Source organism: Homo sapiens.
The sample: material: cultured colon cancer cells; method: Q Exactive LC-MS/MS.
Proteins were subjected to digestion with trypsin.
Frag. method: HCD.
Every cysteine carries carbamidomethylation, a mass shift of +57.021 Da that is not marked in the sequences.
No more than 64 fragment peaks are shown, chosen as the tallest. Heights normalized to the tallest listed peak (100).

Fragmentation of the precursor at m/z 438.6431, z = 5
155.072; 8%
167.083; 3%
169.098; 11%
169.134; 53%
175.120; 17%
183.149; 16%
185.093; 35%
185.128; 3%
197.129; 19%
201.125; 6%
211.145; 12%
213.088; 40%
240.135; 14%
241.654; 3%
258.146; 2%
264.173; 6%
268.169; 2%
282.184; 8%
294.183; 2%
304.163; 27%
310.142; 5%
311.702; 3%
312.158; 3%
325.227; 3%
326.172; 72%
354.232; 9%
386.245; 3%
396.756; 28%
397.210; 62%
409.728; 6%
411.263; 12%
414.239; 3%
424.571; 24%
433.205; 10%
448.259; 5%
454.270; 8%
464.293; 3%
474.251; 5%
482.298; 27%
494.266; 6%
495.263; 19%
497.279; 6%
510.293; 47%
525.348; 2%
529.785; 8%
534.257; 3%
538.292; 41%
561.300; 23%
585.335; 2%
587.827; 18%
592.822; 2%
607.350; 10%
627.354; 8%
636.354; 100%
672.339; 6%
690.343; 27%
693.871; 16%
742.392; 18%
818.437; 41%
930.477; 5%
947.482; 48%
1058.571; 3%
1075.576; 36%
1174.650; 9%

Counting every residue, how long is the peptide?
Residues: 19.

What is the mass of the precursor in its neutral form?
2188.179 Da, the result of (m/z minus 1.00728) times 5.

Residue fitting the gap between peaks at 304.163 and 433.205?
Spacing 129.042 -> glutamate (E), residue mass 129.043.

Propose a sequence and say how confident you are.
APLDIPVPDPVKEKEKEER 0.99

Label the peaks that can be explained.
y10(2+)	636.354
internal-PLD	326.172
b4	397.210
internal-PV-CO	169.134
y7	947.482
b5	510.293
y8(2+)	538.292
y6	818.437
internal-PD	213.088
y8	1075.576
internal-PD-CO	185.093
y5	690.343
a5	482.298
y2	304.163
y10(3+)	424.571
y4	561.300
internal-PV	197.129
y12(3+)	495.263
y9(2+)	587.827
y12(2+)	742.392
y1	175.120
y11(2+)	693.871
internal-PL-CO	183.149
internal-KE-H2O	240.135
internal-PL	211.145
b2	169.098
y3	433.205
b6	607.350
y9	1174.650
y10-H2O(2+)	627.354
b3	282.184
y8-NH3(2+)	529.785
internal-PVKE	454.270
b3-H2O	264.173
y5-H2O	672.339
internal-PDP	310.142
internal-VPD	312.158
internal-PVK	325.227
internal-PVP	294.183
internal-KE	258.146

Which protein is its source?
Proteasome activator complex subunit 1 (PSME1, Q06323), residues 59 to 77.